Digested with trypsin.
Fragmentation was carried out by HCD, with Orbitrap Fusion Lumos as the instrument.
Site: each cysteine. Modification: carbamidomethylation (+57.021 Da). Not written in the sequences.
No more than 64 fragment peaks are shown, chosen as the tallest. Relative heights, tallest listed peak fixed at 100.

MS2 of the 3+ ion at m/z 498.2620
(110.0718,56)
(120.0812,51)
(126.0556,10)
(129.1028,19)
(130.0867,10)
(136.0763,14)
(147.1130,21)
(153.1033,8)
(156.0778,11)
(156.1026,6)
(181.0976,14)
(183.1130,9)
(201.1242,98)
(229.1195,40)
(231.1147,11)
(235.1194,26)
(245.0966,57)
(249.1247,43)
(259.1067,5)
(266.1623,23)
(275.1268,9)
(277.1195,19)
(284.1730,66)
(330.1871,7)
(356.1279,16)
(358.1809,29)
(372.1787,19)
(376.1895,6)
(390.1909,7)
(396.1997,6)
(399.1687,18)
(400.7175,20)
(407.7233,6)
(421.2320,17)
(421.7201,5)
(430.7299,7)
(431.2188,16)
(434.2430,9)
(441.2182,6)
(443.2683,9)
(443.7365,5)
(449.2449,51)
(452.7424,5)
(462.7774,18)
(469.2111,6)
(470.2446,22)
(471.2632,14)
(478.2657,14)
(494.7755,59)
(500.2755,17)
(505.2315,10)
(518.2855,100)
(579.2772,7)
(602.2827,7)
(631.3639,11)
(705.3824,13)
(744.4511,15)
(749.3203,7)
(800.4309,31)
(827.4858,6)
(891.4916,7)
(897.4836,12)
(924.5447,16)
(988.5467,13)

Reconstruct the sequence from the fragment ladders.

The uncharged mass of the precursor at m/z 498.2620 (3+) is 1491.764 Da.

y-ion ladder, read starting at the C-terminus, from H2O plus a proton (19.018):
y1 147.1130: +128.0952 = K
y2 284.1730: +137.0600 = H
y3 421.2320: +137.0590 = H
y4 518.2855: +97.0535 = P
y5 631.3639: +113.0784 = L/I
y6 744.4511: +113.0872 = L/I
y7 891.4916: +147.0405 = M(+15.99)
y8 988.5467: +97.0551 = P
Last y -> MH+ (whole peptide): 504.22 = a gap, not read here

b ions: N-terminus first, starting mass one proton (1.007):
b2 229.1195: +228.1122 = a gap that may be D + L/I, or E + V, or M + P (this step gives no order)
b3 376.1895: +147.0700 = F
b4 505.2315: +129.0420 = E
b5 602.2827: +97.0512 = P
b6 749.3203: +147.0376 = M(+15.99)

These singly charged ions give only part of the sequence: [228.1122]FEPM(ox)LLPHHK. L stands for leucine or isoleucine, which have the same mass.

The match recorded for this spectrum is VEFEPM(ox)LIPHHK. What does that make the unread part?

Gap 228.1122 -> VE (228.111)
Peptide mass: 1491.754 Da (calculated).

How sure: high
Fragment annotation: 518.2855 (y4) | 201.1242 (a2) | 284.1730 (y2) | 494.7755 (y8^2) | 245.0966 (internal PM(ox)) | 110.0718 (Imm-H) | 120.0812 (Imm-F) | 249.1247 (internal EF-28) | 229.1195 (b2) | 358.1809 (b3-18) | 235.1194 (internal PH) | 266.1623 (y2-18) | 147.1130 (y1) | 129.1028 (y1-18) | 277.1195 (internal EF) | 372.1787 (internal PHH) | 462.7774 (y8-64^2) | 421.2320 (y3) | 500.2755 (y4-18) | 924.5447 (y8-64) | 744.4511 (y6) | 471.2632 (internal PM(ox)LI) | 988.5467 (y8) | 705.3824 (internal PM(ox)LIPH) | 631.3639 (y5) | 130.0867 (y1-17) | 505.2315 (b4) | 275.1268 (internal HH) | 891.4916 (y7) | 602.2827 (b5) | 749.3203 (b6) | 376.1895 (b3) | 259.1067 (internal EF-18)